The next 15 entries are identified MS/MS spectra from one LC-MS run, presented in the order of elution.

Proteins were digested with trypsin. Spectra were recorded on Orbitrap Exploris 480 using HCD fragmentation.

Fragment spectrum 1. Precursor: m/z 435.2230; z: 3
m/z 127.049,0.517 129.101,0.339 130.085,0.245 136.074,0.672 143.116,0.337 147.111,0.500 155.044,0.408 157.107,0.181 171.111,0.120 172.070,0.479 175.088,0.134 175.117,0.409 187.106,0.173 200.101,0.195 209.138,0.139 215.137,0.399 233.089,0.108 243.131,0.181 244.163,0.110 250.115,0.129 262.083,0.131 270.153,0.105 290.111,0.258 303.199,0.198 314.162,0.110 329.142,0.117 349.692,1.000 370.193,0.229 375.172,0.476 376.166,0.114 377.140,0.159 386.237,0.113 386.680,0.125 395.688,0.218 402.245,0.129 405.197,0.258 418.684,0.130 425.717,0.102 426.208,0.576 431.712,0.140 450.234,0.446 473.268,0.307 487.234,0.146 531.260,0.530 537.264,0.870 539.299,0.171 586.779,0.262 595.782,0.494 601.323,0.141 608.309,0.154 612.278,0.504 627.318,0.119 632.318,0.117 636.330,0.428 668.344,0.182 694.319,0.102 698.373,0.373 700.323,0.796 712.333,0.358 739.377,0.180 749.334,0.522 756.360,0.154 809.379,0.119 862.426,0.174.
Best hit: IEAQIHGGGHER (0.85); or something else (0.15)
Chemical formula: C54H86N20O18
Fragment annotation:
- y1-H2O, 157.107
- GGG internal, 172.070
- y1, 175.117
- a2, 215.137
- b2, 243.131
- EAQ internal, 329.142
- y7++, 375.172
- y8++, 431.712
- y10++, 531.260
- y11-H2O++, 586.779
- y11++, 595.782
- y6, 612.278
- y7, 749.334
- y8, 862.426

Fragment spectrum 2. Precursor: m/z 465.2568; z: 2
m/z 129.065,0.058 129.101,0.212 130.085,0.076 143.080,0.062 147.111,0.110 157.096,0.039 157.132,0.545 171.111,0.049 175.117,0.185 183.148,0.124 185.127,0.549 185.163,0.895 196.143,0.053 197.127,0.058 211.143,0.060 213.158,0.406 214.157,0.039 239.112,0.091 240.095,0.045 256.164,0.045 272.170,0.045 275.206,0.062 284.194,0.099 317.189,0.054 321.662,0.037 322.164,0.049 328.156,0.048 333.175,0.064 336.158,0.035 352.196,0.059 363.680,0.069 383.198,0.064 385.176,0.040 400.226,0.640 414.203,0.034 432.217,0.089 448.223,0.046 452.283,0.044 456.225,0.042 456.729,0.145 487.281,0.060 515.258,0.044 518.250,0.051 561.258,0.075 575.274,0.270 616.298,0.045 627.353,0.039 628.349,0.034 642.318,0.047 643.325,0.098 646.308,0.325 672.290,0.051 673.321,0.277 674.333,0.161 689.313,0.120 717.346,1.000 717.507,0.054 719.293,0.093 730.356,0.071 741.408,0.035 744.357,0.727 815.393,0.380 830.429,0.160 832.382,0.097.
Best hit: VLAAGGQADK (0.98)
Chemical formula: C39H68N12O14
Fragment annotation:
- y1-H2O, 129.101
- y1-NH3, 130.085
- y1, 147.111
- a2, 185.163
- b2, 213.158
- LAA internal, 256.164
- b3, 284.194
- y3, 333.175
- y5, 518.250
- y6, 575.274
- y7, 646.308
- y8, 717.346
- y9, 830.429

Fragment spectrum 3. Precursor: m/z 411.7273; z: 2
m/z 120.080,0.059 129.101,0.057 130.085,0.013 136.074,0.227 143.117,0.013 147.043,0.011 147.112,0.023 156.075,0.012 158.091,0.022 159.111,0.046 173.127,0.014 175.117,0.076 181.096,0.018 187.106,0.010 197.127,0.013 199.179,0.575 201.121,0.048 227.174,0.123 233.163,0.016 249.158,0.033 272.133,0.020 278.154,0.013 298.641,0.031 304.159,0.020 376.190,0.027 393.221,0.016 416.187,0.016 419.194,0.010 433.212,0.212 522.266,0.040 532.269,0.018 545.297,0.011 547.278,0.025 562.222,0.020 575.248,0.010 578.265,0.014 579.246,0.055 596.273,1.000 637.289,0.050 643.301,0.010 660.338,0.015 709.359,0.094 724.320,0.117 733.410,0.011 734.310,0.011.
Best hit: LIYGSNR (0.85); or something else (0.15)
Chemical formula: C36H59N11O11
Fragment annotation:
- Y immonium, 136.074
- y1-NH3, 158.091
- y1, 175.117
- a2, 199.179
- b2, 227.174
- y2-NH3, 272.133
- y5++, 298.641
- y3, 376.190
- y4-NH3, 416.187
- y4, 433.212
- y5-H2O, 578.265
- y5-NH3, 579.246
- y5, 596.273
- y6, 709.359

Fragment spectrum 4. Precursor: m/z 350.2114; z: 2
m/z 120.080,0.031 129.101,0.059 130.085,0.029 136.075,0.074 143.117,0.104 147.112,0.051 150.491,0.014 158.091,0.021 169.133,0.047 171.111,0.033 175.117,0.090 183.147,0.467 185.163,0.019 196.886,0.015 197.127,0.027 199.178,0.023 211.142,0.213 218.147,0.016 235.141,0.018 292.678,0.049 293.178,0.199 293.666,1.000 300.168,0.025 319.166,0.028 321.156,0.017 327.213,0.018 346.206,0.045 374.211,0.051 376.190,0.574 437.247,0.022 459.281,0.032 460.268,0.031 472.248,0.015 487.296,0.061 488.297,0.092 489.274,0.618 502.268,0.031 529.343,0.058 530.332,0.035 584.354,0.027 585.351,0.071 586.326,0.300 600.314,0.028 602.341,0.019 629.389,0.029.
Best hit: LPLGGSR (0.85); or something else (0.15)
Chemical formula: C30H54N10O9
Fragment annotation:
- LG-CO internal, 143.117
- y1-NH3, 158.091
- LG internal, 171.111
- y1, 175.117
- a2, 183.147
- b2, 211.142
- y6++, 293.666
- y3, 319.166
- y4, 376.190
- y5-NH3, 472.248
- y5, 489.274
- y6, 586.326

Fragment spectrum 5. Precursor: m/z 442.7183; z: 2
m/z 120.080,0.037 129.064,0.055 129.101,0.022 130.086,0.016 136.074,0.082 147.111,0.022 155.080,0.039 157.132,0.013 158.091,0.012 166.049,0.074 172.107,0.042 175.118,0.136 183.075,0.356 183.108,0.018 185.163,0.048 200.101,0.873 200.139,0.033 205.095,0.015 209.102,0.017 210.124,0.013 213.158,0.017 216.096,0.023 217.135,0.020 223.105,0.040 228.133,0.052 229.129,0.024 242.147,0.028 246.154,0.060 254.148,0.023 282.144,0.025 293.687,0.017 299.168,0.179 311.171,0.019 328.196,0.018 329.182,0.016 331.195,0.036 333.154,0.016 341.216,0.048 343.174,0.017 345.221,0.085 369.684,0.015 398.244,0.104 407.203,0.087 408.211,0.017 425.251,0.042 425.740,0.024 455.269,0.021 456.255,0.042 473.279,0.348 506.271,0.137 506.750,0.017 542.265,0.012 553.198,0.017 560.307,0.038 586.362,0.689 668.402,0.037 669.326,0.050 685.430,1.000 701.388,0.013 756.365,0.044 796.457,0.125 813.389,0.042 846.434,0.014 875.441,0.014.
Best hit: AGSYVTMR (0.85); or something else (0.15)
Chemical formula: C37H61N11O12S
Fragment annotation:
- b2, 129.064
- Y immonium, 136.074
- y1-NH3, 158.091
- y1, 175.118
- b3, 216.096
- y6-H2O++, 369.684
- y3, 407.203
- y4, 506.271
- y6, 756.365
- y7, 813.389

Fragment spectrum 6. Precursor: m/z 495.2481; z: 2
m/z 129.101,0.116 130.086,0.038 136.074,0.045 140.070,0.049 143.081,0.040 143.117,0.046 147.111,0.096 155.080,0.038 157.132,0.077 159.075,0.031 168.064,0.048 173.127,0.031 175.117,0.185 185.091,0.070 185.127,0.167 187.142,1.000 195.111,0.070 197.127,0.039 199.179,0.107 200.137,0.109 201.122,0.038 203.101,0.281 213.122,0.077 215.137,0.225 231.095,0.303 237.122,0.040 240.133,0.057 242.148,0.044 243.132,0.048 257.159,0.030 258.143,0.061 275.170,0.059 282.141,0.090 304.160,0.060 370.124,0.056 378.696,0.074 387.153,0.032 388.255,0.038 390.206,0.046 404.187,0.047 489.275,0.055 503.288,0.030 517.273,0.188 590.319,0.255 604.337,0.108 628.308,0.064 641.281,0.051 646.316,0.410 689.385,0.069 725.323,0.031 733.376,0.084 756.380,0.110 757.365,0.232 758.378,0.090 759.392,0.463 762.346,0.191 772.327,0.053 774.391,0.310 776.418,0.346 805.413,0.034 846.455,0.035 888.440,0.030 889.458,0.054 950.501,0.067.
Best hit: TEIELNDR (0.95)
Chemical formula: C40H68N12O17
Fragment annotation:
- y1, 175.117
- a2, 203.101
- b2, 231.095
- y3, 404.187
- y4, 517.273
- y5-H2O, 628.308
- y5, 646.316
- y6, 759.392
- y7, 888.440

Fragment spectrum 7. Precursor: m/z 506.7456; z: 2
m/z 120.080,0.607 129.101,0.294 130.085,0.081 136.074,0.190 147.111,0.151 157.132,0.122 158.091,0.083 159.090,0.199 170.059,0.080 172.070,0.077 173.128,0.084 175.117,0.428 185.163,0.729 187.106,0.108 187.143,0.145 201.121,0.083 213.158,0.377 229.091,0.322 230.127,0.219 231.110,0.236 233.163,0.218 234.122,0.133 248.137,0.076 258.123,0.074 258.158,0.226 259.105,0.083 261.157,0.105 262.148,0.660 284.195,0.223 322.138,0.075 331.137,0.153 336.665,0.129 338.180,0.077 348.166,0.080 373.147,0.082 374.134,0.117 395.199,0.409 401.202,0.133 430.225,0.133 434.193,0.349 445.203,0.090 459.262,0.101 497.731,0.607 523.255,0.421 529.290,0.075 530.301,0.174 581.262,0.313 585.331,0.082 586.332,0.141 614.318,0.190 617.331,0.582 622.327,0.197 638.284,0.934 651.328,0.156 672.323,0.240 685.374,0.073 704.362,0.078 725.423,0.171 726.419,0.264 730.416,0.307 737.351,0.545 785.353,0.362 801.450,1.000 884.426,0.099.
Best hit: QFDVQGYR (0.99)
Chemical formula: C45H65N13O14
Fragment annotation:
- F immonium, 120.080
- Y immonium, 136.074
- y1-NH3, 158.091
- y1, 175.117
- a2, 248.137
- b2-H2O, 258.123
- b2-NH3, 259.105
- y2, 338.180
- b3-H2O, 373.147
- b3-NH3, 374.134
- y3, 395.199
- y7-NH3++, 434.193
- parent-H2O++, 497.731
- y4, 523.255
- y5, 622.327
- y6, 737.351
- y7, 884.426
Likely also present: LVALSAGVQR, 2+, precursor 507.31. Ions: b2 213.158, b3 284.195, y4 459.262, y5 530.301, y6 617.331, y7 730.416, y8 801.450

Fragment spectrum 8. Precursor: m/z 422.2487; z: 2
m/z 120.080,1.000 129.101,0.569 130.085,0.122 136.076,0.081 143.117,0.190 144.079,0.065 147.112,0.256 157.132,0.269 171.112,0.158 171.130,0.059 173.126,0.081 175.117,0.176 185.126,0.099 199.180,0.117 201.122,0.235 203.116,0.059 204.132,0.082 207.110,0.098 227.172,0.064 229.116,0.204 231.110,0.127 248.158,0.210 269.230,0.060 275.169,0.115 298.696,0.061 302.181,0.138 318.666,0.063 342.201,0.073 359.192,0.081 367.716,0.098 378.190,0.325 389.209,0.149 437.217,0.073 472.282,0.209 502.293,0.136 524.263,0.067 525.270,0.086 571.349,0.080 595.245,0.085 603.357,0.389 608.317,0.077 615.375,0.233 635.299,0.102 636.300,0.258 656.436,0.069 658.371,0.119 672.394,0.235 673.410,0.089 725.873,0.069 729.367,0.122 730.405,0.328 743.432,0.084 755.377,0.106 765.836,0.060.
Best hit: IDLINAGK (0.99)
Chemical formula: C37H66N10O12
Fragment annotation:
- y1-H2O, 129.101
- y1-NH3, 130.085
- y1, 147.112
- a2, 201.122
- y2, 204.132
- b2, 229.116
- y3, 275.169
- b3, 342.201
- y4, 389.209
- y5, 502.293
- y6, 615.375
- y7, 730.405

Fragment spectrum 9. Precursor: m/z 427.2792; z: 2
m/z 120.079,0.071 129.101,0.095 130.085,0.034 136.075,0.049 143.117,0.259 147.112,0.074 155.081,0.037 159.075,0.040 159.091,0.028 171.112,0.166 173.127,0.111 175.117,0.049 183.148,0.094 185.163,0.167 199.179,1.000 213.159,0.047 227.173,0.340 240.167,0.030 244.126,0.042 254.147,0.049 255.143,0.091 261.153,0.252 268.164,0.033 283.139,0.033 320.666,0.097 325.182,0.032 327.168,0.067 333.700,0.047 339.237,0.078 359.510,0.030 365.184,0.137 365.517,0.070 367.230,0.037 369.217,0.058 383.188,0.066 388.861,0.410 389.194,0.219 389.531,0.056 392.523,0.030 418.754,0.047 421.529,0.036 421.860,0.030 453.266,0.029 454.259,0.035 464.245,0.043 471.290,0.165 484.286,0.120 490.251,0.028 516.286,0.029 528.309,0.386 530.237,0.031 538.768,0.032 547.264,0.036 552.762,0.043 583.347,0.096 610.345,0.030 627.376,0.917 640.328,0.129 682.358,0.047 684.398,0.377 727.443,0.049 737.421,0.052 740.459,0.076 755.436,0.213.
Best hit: LIVGPINK (0.95)
Chemical formula: C40H72N10O10
Fragment annotation:
- y1-H2O, 129.101
- y1-NH3, 130.085
- y1, 147.112
- GP internal, 155.081
- IV-CO internal, 185.163
- a2, 199.179
- IV internal, 213.159
- b2, 227.173
- y2-NH3, 244.126
- VGP internal, 254.147
- y2, 261.153
- GPI internal, 268.164
- PIN internal, 325.182
- IVGP internal, 367.230
- y4-NH3, 454.259
- y4, 471.290
- y5, 528.309
- y6-NH3, 610.345
- y6, 627.376
- y7, 740.459

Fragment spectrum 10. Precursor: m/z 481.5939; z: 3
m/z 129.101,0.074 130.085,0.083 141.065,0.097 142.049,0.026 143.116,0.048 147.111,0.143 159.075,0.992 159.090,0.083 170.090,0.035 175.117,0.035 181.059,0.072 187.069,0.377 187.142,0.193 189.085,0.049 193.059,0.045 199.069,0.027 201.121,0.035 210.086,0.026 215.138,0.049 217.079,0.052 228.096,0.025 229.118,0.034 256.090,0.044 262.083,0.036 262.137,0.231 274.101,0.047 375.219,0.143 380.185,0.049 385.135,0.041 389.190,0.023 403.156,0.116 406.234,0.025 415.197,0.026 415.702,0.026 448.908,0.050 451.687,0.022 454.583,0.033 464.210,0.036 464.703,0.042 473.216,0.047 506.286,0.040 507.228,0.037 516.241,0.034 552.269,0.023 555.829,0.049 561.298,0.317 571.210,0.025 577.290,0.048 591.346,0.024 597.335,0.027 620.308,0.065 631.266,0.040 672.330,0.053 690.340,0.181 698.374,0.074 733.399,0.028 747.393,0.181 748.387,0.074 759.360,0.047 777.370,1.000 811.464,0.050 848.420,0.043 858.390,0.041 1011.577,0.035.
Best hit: NM[Oxidation]AVSLITHEAIK (0.90)
Chemical formula: C62H107N17O20S
Fragment annotation:
- y1-H2O, 129.101
- y1-NH3, 130.085
- y1, 147.111
- b2, 262.083
- y7++, 406.234
- y9++, 506.286
- y10++, 555.829
- y11++, 591.346
- y5, 597.335
- y6, 698.374
- y7, 811.464
- y9, 1011.577
Likely also present: DASEWLDK, 2+, precursor 482.22. Ions: b2 187.069, y2 262.137, b3 274.101, y3 375.219, y4 561.298, y5 690.340, y6 777.370

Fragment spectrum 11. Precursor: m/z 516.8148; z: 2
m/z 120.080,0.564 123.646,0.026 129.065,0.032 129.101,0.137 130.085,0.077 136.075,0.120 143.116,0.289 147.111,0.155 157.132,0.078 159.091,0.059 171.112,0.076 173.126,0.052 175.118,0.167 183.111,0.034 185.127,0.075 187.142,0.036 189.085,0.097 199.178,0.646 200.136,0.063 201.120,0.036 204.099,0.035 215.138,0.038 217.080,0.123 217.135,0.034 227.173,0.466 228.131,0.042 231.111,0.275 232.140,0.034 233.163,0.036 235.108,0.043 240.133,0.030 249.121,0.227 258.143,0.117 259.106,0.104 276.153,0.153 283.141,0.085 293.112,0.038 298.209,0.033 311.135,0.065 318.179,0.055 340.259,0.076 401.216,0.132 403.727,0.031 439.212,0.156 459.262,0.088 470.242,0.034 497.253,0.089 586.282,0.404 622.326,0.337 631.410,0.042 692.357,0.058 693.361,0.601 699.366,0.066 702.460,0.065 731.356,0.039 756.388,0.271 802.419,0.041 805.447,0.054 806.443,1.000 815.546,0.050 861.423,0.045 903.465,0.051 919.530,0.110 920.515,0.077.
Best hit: LLLAYNLGR (0.98)
Chemical formula: C48H81N13O12
Fragment annotation:
- Y immonium, 136.075
- LG-CO internal, 143.116
- LA-CO internal, 157.132
- LG internal, 171.112
- y1, 175.118
- LA internal, 185.127
- a2, 199.178
- NL-CO internal, 200.136
- b2, 227.173
- NL internal, 228.131
- y2, 232.140
- AY internal, 235.108
- LLA internal, 298.209
- b3, 340.259
- y7++, 403.727
- y4, 459.262
- y5, 622.326
- y6, 693.361
- y7, 806.443
- y8, 919.530

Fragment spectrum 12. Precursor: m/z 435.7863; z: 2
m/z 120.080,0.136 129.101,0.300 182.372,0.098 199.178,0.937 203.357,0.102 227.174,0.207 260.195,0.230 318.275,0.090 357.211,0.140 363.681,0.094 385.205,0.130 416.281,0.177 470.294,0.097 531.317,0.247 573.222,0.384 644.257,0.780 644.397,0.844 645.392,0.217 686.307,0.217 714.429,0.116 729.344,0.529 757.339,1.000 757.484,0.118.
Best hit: LILDGVLK (0.95)
Chemical formula: C41H75N9O11
Fragment annotation:
- y1-H2O, 129.101
- a2, 199.178
- b2, 227.174
- y2, 260.195
- LDGV internal, 385.205
- y4, 416.281
- y5, 531.317
- y6, 644.397
- y7, 757.484

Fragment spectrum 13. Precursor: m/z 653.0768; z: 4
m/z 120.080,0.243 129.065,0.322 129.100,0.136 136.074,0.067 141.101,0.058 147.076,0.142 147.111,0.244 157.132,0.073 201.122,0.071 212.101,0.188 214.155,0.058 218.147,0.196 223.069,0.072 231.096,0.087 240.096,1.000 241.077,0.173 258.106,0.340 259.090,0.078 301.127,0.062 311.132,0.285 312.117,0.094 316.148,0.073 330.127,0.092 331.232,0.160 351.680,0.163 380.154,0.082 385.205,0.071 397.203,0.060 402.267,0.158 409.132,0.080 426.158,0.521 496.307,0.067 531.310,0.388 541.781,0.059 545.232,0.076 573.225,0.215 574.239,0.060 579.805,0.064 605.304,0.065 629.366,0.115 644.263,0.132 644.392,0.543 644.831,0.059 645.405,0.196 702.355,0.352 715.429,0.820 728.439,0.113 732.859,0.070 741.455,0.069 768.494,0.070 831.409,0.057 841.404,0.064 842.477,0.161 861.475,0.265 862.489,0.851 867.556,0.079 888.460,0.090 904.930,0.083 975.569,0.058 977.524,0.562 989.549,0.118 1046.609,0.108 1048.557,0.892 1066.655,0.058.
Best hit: HYEVVFIVHPDQSEQVPAMVER (0.90)
Chemical formula: C117H177N31O35S
Fragment annotation:
- F immonium, 120.080
- Y immonium, 136.074
- b2, 301.127
- y6++, 351.680
- y5, 605.304
- y6, 702.355
- b12++, 732.859
- b7, 888.460
- b15++, 904.930
Likely also present: EQADFALEALAK, 2+, precursor 653.34. Ions: y1 147.111, y2 218.147, b2 258.106, y3 331.232, y4 402.267, y5 531.310, y6 644.392, y7 715.429, y9 977.524, y10 1048.557

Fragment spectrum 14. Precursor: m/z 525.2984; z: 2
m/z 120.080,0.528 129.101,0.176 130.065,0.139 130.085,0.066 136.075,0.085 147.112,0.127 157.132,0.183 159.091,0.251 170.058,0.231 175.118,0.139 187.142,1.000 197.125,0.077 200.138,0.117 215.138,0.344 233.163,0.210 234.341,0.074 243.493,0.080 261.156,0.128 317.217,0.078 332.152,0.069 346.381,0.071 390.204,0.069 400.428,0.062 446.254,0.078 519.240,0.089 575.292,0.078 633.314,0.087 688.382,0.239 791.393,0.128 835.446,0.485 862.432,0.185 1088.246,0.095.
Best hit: TLFLEEIGK (0.98)
Chemical formula: C49H80N10O15
Fragment annotation:
- F immonium, 120.080
- y1-H2O, 129.101
- y1-NH3, 130.085
- y1, 147.112
- a2, 187.142
- b2-H2O, 197.125
- b2, 215.138
- LF-CO internal, 233.163
- LF internal, 261.156
- y3, 317.217
- y4, 446.254
- FLEE internal, 519.240
- y5, 575.292
- y6, 688.382
- y7, 835.446

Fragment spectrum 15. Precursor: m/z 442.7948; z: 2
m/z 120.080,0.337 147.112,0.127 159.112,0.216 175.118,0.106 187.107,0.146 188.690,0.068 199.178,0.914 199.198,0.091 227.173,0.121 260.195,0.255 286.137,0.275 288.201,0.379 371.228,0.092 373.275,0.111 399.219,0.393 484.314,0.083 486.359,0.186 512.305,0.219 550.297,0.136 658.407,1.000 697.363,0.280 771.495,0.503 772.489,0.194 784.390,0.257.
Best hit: LLGDILLK (0.90)
Chemical formula: C42H77N9O11
Fragment annotation:
- y1, 147.112
- a2, 199.178
- b2, 227.173
- y2, 260.195
- LGD internal, 286.137
- a4, 371.228
- y3, 373.275
- b4, 399.219
- y4, 486.359
- b5, 512.305
- y6, 658.407
- y7, 771.495